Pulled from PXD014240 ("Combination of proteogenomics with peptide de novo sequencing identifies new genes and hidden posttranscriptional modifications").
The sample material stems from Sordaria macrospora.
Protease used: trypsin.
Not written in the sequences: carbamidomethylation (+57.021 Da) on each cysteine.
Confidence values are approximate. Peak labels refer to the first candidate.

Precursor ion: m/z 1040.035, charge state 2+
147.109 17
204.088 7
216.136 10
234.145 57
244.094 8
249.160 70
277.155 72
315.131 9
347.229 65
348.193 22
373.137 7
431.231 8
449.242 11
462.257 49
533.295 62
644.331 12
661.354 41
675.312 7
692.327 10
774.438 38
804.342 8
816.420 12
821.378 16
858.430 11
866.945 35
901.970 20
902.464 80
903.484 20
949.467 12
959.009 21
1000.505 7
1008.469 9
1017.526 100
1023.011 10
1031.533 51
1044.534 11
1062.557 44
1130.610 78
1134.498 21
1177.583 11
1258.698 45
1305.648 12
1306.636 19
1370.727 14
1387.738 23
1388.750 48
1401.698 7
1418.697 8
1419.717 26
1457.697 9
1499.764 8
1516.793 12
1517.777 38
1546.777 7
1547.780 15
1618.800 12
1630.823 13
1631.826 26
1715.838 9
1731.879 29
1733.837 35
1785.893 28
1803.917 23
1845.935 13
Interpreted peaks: 216.136: y2-H2O, 234.145: y2, 244.094: NE internal, 249.160: a2, 277.155: b2, 315.131: QAD internal, 347.229: y3, 348.193: b3, 373.137: NEE internal, 431.231: b4-H2O, 449.242: b4, 462.257: y4, 533.295: y5, 644.331: y6-NH3, 661.354: y6, 692.327: b6, 774.438: y7, 804.342: b7-NH3, 821.378: b7, 901.970: y16(2+), 903.484: y8, 949.467: b8, 1000.505: y9-NH3, 1017.526: y9, 1031.533: p-NH3(2+), 1044.534: b9-H2O, 1062.557: b9, 1130.610: y10, 1258.698: y11, 1305.648: b11, 1370.727: y12-NH3, 1387.738: y12, 1401.698: b12-NH3, 1499.764: y13-NH3, 1516.793: y13, 1546.777: b13, 1630.823: y14, 1715.838: b15-NH3, 1731.879: y15, 1785.893: y16-NH3, 1845.935: b16
ID: YLATNEEKINELQADLSK - firm
Matched intensity: 70% | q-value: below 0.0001 | From protein: UBA domain-containing protein (SMACR_07551, A0A8S8ZZB0) | Taxon: Sordaria macrospora | Order not shown by the fragments: Y1-L2, S17-K18